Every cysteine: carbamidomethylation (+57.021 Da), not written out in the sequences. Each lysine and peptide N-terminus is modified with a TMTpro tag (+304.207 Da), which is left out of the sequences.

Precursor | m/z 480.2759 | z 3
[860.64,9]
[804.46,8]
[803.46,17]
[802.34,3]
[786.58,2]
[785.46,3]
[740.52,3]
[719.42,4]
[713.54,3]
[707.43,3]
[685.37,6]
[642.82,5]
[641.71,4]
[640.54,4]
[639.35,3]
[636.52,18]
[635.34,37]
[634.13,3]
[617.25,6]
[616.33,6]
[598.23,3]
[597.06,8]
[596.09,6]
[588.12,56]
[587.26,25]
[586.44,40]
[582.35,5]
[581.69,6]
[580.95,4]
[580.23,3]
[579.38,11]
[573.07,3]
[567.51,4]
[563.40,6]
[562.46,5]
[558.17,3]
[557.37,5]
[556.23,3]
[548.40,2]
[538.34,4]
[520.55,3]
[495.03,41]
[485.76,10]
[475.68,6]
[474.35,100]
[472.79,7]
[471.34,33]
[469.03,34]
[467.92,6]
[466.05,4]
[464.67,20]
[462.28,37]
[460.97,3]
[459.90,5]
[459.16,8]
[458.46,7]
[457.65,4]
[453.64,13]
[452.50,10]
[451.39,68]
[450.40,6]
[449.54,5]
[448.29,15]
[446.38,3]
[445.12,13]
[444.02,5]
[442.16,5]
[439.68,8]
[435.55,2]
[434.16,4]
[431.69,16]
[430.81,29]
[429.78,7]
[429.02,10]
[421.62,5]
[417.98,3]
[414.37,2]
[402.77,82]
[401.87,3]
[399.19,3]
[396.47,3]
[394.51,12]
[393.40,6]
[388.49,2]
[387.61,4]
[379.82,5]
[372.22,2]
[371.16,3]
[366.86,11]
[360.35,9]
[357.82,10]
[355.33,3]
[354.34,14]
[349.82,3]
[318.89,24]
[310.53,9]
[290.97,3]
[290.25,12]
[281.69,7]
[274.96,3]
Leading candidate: EGGSPAGQK
Conf.: 0.99
Next best: none close
Formula: C49[13C]14H105N13[15N]4O20
Monoisotopic mass: 1437.8073 Da
Mass error: -1.0 ppm
Intensity explained: 33%
Cleavages seen: 6 of 8
Source protein: Protein mono-ADP-ribosyltransferase PARP14 (PARP14, Q460N5)
Organism: Homo sapiens
Neutral mass: 1437.806 Da
Residues the ladder does not order: E1-G3
Assigned peaks: precursor-H2O(3+) at 474.35; y1 at 451.39; b8(2+) at 495.03; b4 at 635.34; b7(2+) at 430.81; b6 at 803.46; y4(2+) at 354.34; y2(2+) at 290.25; b5(2+) at 366.86; y2 at 579.38; b5-H2O(2+) at 357.82; b8-H2O(2+) at 485.76; y1 M+1 at 452.50; y2 M+1 at 580.23; y4 at 707.43; b3 at 548.40

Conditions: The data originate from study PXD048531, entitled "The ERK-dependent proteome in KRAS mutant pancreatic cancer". Source species: Homo sapiens. The study maps ERK-dependent protein and phosphosite changes in KRAS mutant pancreatic cancer cell lines treated with the selective ERK1/2 inhibitor SCH772984 or DMSO for 1 and 24 h. Each cell line forms one TMTpro 16-plex set (quadruplicates per condition and time), fractionated by high-pH reversed phase and analysed for global proteome and Fe-NTA/TiO2-enriched phosphoproteome. The sample: material: cultured cells; health: pancreatic ductal adenocarcinoma (KRAS mutant); extract: total peptides (global proteome); multiplexed conditions: SCH772984 1 uM vs vehicle (DMSO), 1 h and 24 h; fraction: 16. Protease: trypsin. Fragment spectra were generated by CID and measured on Orbitrap Fusion Lumos. Fragment tolerance: 0.5 m/z.